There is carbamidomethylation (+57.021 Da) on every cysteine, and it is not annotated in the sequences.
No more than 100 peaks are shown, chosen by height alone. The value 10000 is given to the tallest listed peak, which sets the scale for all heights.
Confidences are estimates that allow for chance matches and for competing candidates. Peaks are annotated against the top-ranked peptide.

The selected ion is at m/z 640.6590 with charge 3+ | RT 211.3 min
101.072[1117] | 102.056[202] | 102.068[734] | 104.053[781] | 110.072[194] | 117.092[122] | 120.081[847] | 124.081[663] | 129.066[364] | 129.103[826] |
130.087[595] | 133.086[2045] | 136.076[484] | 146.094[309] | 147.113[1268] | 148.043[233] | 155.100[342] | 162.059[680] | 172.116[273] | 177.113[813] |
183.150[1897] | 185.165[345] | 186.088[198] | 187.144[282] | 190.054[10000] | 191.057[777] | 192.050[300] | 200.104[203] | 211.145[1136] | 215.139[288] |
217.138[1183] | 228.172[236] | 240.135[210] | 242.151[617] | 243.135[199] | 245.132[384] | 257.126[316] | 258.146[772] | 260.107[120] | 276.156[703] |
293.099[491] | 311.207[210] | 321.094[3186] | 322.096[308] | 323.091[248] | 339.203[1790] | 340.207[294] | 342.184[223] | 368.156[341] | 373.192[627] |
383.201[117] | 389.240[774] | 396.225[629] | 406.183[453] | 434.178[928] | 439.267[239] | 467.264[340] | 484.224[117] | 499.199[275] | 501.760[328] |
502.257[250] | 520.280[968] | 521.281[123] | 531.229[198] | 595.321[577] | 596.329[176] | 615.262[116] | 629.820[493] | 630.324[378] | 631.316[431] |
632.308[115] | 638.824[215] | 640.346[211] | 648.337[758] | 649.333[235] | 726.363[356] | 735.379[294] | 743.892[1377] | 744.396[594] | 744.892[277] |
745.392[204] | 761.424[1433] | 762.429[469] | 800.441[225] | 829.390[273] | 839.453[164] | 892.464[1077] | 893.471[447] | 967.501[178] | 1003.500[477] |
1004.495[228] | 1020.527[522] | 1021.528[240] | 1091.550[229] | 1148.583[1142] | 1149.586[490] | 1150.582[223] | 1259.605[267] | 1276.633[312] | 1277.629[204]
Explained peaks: 147.113 y1, 276.156 y2, 389.240 y3, 520.280 y4, 648.337 y5, 761.424 y6, 892.464 y7, 1020.527 y8, 1148.583 y10, 1276.633 y11, 638.824 y11^2+, 743.892 y13^2+, 800.441 y14^2+, 190.054 b1, 321.094 b2, 434.178 b3, 531.229 b4, 829.390 b7, 129.103 y1-H2O, 130.087 y1-NH3, 258.146 y2-H2O, 631.316 y5-NH3, 1003.500 y8-NH3, 501.760 y8-H2O^2+, 1259.605 y11-NH3, 629.820 y11-H2O^2+, 735.379 y13-NH3^2+, 162.059 a1, 293.099 a2, 406.183 a3, 129.066 GA internal, 183.150 LP-CO internal, 186.088 QG internal, 200.104 AQ internal, 211.145 LP internal, 215.139 LE-CO internal, 217.138 ML-CO internal, 242.151 LQ internal, 243.135 LE internal, 245.132 ML internal, 257.126 QGA internal, 260.107 QM internal, 339.203 PLQ internal, 342.184 MLP internal, 373.192 QML internal, 396.225 PLQG internal, 467.264 PLQGA internal, 595.321 PLQGAQ internal, 101.072 immonium Q, 102.056 immonium E, 104.053 immonium M, 191.057 b1 isotope, 322.096 b2 isotope, 340.207 PLQ internal isotope, 502.257 y8-H2O^2+ isotope, 521.281 y4 isotope, 596.329 PLQGAQ internal isotope, 630.324 y11-H2O^2+ isotope, 744.396 y13^2+ isotope, 744.892 y13^2+ 2nd isotope, 745.392 y13^2+ 3rd isotope, 762.429 y6 isotope, 893.471 y7 isotope, 1004.495 y8-NH3 isotope, 1021.528 y8 isotope, 1149.586 y10 isotope, 1150.582 y10 2nd isotope, 1277.629 y11 isotope
Possible peptides:
#1 (+42.01)-M(+15.99)MLPLQGAQMLQMLEK [0.70]
#2 (+42.01)-MM(+15.99)LPLQGAQMLQMLEK [0.30]
The doubt is over which residue is modified.
Organism: Homo sapiens

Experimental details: Material from Homo sapiens was analysed. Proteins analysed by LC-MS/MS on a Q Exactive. Sample conditions: method: Q Exactive, LC-MS/MS. Digestion of the proteins employed trypsin. The experiment used HCD for fragmentation.